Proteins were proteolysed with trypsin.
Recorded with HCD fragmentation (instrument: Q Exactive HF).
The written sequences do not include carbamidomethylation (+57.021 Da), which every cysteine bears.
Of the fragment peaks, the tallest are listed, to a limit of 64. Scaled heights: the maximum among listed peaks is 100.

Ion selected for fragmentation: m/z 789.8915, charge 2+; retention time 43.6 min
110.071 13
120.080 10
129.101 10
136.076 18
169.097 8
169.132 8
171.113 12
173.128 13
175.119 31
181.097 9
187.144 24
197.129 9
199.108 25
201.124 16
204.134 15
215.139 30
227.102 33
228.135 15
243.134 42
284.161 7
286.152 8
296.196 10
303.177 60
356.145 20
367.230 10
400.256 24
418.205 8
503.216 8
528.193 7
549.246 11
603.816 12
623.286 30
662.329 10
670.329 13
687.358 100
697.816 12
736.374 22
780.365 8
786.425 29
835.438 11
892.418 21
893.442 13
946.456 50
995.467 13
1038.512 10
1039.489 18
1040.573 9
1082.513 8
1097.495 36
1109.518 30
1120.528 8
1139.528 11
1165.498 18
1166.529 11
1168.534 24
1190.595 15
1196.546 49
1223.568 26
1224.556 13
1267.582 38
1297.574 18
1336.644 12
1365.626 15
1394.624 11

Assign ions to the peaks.
136.076 = immonium Y; 175.119 = y(1); 215.139 = a(2); 243.134 = b(2); 286.152 = y(2)-NH3; 303.177 = y(2); 670.329 = y(6)-NH3; 687.358 = y(6); 786.425 = y(7); 892.418 = b(7); 946.456 = y(8); 1109.518 = y(9); 1223.568 = y(10); 1336.644 = y(11)

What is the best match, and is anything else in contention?
LELNYCVPMGVQR
Match probability: 99%